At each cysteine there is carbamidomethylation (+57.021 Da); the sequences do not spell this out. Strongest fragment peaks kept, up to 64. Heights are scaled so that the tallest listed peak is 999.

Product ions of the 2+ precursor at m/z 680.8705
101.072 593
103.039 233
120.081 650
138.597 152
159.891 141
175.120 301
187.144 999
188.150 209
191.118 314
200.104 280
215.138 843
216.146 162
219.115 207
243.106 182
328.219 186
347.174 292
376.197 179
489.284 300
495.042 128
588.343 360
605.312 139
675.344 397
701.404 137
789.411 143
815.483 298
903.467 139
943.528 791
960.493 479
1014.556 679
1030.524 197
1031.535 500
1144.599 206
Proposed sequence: FAQAGANIVLNSR (very strong)
Modifications: none
Elemental formula: C59H97N19O18
Share of listed intensity explained: 49%
Backbone bonds with an ion: 8 of 12
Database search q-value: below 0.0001
From protein: 3-oxoacyl-[acyl-carrier-protein] reductase (fabG, A0A0H2ZMC0)
Position in protein: 25-37
Precursor neutral mass: 1359.726 Da
Residues whose order the peaks leave open: F1-A2, G5-A6, N7-I8, N11-S12
Peak identities:
- Q immonium, 101.072
- F immonium, 120.081
- y1, 175.120
- a2, 191.118
- internal AQ, 200.104
- b2, 219.115
- b3, 347.174
- y3, 376.197
- y4, 489.284
- y5, 588.343
- y7, 815.483
- y9, 943.528
- y10, 1014.556

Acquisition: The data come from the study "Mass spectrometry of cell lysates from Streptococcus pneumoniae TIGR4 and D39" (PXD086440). Species in the dataset: Streptococcus pneumoniae TIGR4 and Streptococcus pneumoniae D39. Digestion: trypsin. For these measurements the instrument was Q Exactive HF.